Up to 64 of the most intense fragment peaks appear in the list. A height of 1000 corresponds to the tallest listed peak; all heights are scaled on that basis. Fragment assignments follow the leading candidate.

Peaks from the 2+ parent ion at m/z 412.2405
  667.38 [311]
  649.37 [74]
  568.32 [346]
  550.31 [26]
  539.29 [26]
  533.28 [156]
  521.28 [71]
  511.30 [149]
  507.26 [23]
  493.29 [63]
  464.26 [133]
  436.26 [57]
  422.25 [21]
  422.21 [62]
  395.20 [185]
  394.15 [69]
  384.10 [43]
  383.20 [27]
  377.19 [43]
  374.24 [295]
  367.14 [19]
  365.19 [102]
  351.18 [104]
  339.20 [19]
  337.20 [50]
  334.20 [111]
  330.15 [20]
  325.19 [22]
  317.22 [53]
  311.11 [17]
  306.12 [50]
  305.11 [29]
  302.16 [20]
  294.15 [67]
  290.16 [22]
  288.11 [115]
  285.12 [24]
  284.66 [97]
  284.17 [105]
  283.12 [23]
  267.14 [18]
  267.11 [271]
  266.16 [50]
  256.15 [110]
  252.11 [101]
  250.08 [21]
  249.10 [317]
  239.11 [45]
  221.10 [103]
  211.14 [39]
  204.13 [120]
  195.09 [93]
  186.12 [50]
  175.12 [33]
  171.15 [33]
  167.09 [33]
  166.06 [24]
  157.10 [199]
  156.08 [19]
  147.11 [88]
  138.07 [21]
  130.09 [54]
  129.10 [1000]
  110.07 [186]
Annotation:
y1 147.11
y2 204.13
y3 317.22
y4 374.24
y5 511.30
y5^2 256.15
y6 568.32
y6^2 284.66
y7 667.38
y7^2 334.20
b2 157.10
b6 507.26
y1-NH3 130.09
y2-H2O 186.12
a2 129.10
internal-GH-CO 167.09
internal-GH 195.09
internal-GHG 252.11
internal-VGH 294.15
internal-VGHG 351.18
internal-GHGL 365.19
imm H 110.07
Possible sequences:
1) GVVGHGLGK [99%]
Molecular formula: C36H62N12O10 | Monoisotopic mass: 822.4712 Da | Precursor mass error: -5.7 ppm | Share of listed intensity explained: 59% | Bonds covered: 7 of 8 | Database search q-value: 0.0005 | Species: Flavobacterium johnsoniae | Cleavage: one end was not made by the enzyme

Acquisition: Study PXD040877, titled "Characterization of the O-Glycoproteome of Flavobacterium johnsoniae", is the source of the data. The sample originates from Flavobacterium johnsoniae UW101. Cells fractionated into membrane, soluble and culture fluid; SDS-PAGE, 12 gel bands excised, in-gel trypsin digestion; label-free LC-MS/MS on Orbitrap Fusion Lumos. Conditions of this sample: strain: UW101; material: soluble fraction; extract: SDS-PAGE gel bands, trypsin digest. Proteins were cut into peptides with trypsin. The mass spectrometer used for acquisition was Orbitrap Fusion Lumos.